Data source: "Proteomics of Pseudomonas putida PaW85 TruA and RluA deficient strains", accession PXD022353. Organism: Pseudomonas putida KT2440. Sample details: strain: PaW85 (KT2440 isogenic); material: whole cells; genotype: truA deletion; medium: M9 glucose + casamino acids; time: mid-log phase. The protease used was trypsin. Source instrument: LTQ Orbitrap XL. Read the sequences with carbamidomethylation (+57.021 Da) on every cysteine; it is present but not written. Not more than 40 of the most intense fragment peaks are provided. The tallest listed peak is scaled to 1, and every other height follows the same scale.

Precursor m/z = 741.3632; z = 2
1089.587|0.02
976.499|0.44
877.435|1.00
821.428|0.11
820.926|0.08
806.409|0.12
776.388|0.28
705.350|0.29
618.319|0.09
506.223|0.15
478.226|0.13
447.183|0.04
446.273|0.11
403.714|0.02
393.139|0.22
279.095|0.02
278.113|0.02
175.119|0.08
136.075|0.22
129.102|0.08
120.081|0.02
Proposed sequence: GGYDLVTASGDASLR (firm)
Modified residues: none; Calculated monoisotopic mass: 1480.7158 Da; Precursor mass error: -2.7 ppm; Bond coverage: 9 of 14; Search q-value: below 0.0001; Organism: Pseudomonas putida; Measured neutral mass: 1480.712 Da
Fragment matches:
136.075 → imm(Y)
175.119 → y1
278.113 → b3
279.095 → int(YD)
393.139 → b4
446.273 → y4
478.226 → a5
506.223 → b5
618.319 → y6
705.350 → y7
776.388 → y8
877.435 → y9
976.499 → y10
1089.587 → y11